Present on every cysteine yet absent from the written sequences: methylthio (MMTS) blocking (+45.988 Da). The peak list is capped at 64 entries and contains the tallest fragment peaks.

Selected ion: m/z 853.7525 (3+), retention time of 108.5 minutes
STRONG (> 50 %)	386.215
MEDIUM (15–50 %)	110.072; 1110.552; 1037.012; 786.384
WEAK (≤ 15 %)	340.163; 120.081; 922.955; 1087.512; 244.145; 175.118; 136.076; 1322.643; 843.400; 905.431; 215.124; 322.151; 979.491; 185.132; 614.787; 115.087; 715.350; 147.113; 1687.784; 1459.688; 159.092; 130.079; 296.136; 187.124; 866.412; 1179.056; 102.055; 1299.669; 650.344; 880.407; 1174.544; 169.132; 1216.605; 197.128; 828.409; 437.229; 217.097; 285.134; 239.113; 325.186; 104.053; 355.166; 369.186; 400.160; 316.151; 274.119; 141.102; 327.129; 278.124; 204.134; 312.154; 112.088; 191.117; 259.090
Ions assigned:
| m/z | ion |
|---|---|
| 175.118 | y1 |
| 386.215 | y4 |
| 866.412 | y19++ |
| 922.955 | y20++ |
| 1037.012 | y22++ |
| 1110.552 | y23++ |
| 1179.056 | y24++ |
| 786.384 | y24+++ |
| 340.163 | b3 |
| 715.350 | b6 |
| 828.409 | b7 |
| 880.407 | b18++ |
| 979.491 | b20++ |
| 1087.512 | b22++ |
| 369.186 | y4-NH3 |
| 322.151 | b3-H2O |
| 239.113 | int(TH) |
| 285.134 | int(HF) |
| 316.151 | int(VTD) |
| 327.129 | int(DPGG) |
| 400.160 | int(HFD) |
| 110.072 | imm. H |
| 120.081 | imm. F |
Plausible peptides:
- TTHFDILTAGAGPGSPDVVVTDPGGR + a sodium ion in place of a proton (+21.982 Da) (site open) - tentative, 40%

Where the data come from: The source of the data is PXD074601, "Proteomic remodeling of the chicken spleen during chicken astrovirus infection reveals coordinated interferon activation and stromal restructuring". Sample: Gallus gallus. Experimental condition: strain: specific-pathogen-free White Leghorn; material: spleen; time: 4 days post-infection. Cleavage enzyme: trypsin. Instrument used: Q Exactive.